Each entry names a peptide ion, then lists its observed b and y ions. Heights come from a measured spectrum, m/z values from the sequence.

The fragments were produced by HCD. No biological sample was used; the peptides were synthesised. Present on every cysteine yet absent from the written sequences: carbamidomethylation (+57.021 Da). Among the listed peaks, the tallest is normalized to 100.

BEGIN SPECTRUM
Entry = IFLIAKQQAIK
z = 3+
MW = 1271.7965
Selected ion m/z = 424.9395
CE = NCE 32
m/z (Th);rel. int.;label
147.113;31;y1
260.197;11;y2
261.160;72;b2
331.234;7;y3
358.227;15;y6^2
374.244;9;b3
393.745;32;y7^2
450.287;38;y8^2
459.293;11;y4
506.829;30;y9^2
580.364;15;y10^2
587.351;30;y5
715.446;32;y6
786.483;100;y7
899.567;35;y8
1012.651;1;y9
1013.614;2;b9
END SPECTRUM

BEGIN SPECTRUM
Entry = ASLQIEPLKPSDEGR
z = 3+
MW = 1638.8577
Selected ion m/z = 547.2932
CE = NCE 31
m/z (Th);rel. int.;label
159.076;24;b2
175.119;16;y1
232.140;11;y2
330.651;19;y6^2
361.183;18;y3
394.698;12;y7^2
400.219;14;b4
451.241;15;y8^2
499.767;100;y9^2
563.242;5;y5
564.288;43;y10^2
620.830;98;y11^2
642.346;8;b6
660.295;78;y6
684.859;69;y12^2
741.402;46;y13^2
784.918;22;y14^2
788.390;8;y7
998.527;24;y9
1127.569;6;y10
END SPECTRUM

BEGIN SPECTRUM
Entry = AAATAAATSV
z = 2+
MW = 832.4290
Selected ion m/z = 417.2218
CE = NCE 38
m/z (Th);rel. int.;label
118.086;96;y1
143.081;100;b2
205.118;91;y2
214.119;40;b3
306.166;6;y3
315.166;50;b4
386.203;36;b5
457.241;21;b6
519.277;6;y6
END SPECTRUM

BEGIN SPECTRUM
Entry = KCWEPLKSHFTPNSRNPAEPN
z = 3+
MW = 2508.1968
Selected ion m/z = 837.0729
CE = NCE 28
m/z (Th);rel. int.;label
133.061;19;y1
230.114;100;y2
289.133;10;b2
527.246;8;y5
583.792;12;b9^2
604.255;11;b4
657.327;21;b10^2
707.850;27;b11^2
740.850;9;y13^2
953.482;23;y17^2
1076.031;14;b18^2
1095.518;38;y10
1111.043;15;y19^2
1140.553;70;b19^2
1166.578;9;b9
1191.058;14;y20^2
1196.565;20;y11
END SPECTRUM

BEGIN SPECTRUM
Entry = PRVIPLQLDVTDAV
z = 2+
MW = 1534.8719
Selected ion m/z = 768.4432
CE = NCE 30
m/z (Th);rel. int.;label
118.086;6;y1
189.123;21;y2
254.161;5;b2
304.150;6;y3
353.230;5;b3
402.758;30;b7^2
405.198;9;y4
459.300;10;b8^2
466.314;100;b4
504.266;2;y5
516.814;86;b9^2
563.366;3;b5
566.348;21;b10^2
616.872;17;b11^2
619.293;1;y6
674.385;45;b12^2
676.450;20;b6
709.904;23;b13^2
732.377;1;y7
804.509;36;b7
860.436;1;y8
917.593;22;b8
1032.620;56;b9
1070.573;8;y10
1131.688;27;b10
1232.736;9;b11
1347.763;16;b12
1418.800;4;b13
END SPECTRUM

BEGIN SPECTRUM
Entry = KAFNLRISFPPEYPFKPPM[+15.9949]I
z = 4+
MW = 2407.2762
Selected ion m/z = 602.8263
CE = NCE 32
m/z (Th);rel. int.;label
132.102;13;y1
200.139;2;b2
279.137;3;y2
347.208;2;b3
365.722;1;b6^2
376.190;5;y3
392.229;4;b10^3
423.233;93;y7^2
465.780;5;b8^2
467.594;1;b12^3
473.243;80;y4
504.765;7;y8^2
539.314;93;b9^2
574.335;6;b5
587.840;43;b10^2
601.338;18;y5
603.323;11;b15^3
636.367;14;b11^2
678.372;4;b17^3
700.888;100;b12^2
730.436;1;b6
748.406;16;y6
782.420;19;b13^2
843.520;1;b7
845.459;40;y7
930.552;3;b8
1008.522;3;y8
1077.620;18;b9
1174.673;1;b10
1400.769;1;b12
END SPECTRUM

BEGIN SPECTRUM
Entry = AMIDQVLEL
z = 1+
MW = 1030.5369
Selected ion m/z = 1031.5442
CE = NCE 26
m/z (Th);rel. int.;label
203.085;7;b2
261.145;1;y2
316.169;7;b3
374.229;2;y3
431.196;13;b4
473.297;2;y4
559.254;35;b5
601.356;4;y5
658.323;100;b6
716.383;2;y6
771.407;33;b7
900.450;29;b8
END SPECTRUM

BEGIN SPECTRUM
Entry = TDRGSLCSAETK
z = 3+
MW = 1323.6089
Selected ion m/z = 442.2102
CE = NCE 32
m/z (Th);rel. int.;label
147.113;25;y1
248.160;47;y2
348.155;12;y6^2
377.203;11;y3
430.204;8;b4
448.240;23;y4
517.237;64;b5
535.272;100;y5
612.288;14;y11^2
630.321;59;b6
695.303;42;y6
END SPECTRUM